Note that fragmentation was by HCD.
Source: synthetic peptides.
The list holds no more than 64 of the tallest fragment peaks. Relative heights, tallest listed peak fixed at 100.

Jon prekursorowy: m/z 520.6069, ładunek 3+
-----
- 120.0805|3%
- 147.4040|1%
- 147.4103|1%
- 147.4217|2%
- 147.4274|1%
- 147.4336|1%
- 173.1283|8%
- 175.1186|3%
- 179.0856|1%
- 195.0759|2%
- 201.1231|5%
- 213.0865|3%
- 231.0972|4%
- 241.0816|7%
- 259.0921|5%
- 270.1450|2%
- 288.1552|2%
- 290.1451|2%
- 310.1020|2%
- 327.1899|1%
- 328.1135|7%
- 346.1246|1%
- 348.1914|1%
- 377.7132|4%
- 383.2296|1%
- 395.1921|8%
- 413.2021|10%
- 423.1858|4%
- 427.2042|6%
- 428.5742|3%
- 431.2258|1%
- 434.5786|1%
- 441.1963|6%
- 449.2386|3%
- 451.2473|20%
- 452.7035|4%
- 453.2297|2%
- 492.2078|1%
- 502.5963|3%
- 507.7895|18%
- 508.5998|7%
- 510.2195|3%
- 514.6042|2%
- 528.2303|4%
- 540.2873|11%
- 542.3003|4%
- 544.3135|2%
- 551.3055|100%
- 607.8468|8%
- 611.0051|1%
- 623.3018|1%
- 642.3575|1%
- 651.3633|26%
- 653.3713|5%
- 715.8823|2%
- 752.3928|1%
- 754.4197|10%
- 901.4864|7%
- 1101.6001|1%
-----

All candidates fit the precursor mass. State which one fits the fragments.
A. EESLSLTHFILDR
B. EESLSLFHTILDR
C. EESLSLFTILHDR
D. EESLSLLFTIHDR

Pick C, EESLSLFTILHDR.

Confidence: confident, 99%
Labelled peaks: 551.31 -> y9(2+), 651.36 -> y11(2+), 451.25 -> y7(2+), 507.79 -> y8(2+), 540.29 -> y4, 754.42 -> y6, 173.13 -> int. SL-28, 607.85 -> y10(2+), 328.11 -> b3-18, 901.49 -> y7, 241.08 -> b2-18, 427.20 -> y3, 441.20 -> b4-18, 201.12 -> int. SL, 653.37 -> y5, 259.09 -> b2, 542.30 -> y9-18(2+), 231.10 -> a2, 528.23 -> b5-18, 377.71 -> y6(2+), 449.24 -> int. SLFT, 175.12 -> y1, 120.08 -> Imm-F, 514.60 -> precursor-18(3+), 715.88 -> y12(2+), 290.15 -> y2, 288.16 -> int. SLS, 270.15 -> int. SLS-18, 346.12 -> b3, 327.19 -> y5(2+), 642.36 -> y11-18(2+), 348.19 -> int. SLF, 434.58 -> y11(3+), 1101.60 -> y9